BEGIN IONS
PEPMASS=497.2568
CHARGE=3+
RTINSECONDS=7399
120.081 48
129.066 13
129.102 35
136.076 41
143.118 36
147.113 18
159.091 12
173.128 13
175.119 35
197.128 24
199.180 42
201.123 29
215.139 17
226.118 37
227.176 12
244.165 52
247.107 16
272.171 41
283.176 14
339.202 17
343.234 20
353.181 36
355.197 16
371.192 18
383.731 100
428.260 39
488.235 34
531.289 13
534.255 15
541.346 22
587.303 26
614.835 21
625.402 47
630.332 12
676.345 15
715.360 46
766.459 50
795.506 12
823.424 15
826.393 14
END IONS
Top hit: ELQYLQGAVDEPK - very strong
Elemental formula: C66H104N16O23
Share of listed intensity explained: 33%
Precursor neutral mass: 1488.749 Da
Order not fixed by the main ion series: E1-Q3, L5-Q6, G7-A8, D10-E11
Peak assignments: y1-H2O = 129.102, imm. Y = 136.076, y1 = 147.113, a2 = 215.139, y2 = 244.165, b3-H2O = 353.181, y3-H2O = 355.197, b3 = 371.192, y4 = 488.235, b4 = 534.255, y5 = 587.303, y7 = 715.360, y8-NH3 = 826.393

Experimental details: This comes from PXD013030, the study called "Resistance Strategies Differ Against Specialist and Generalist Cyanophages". The sample: organism: Synechococcus; treatment: cyanophage infection. Proteins were subjected to digestion with trypsin. MS/MS on Q Exactive, fragmentation by HCD.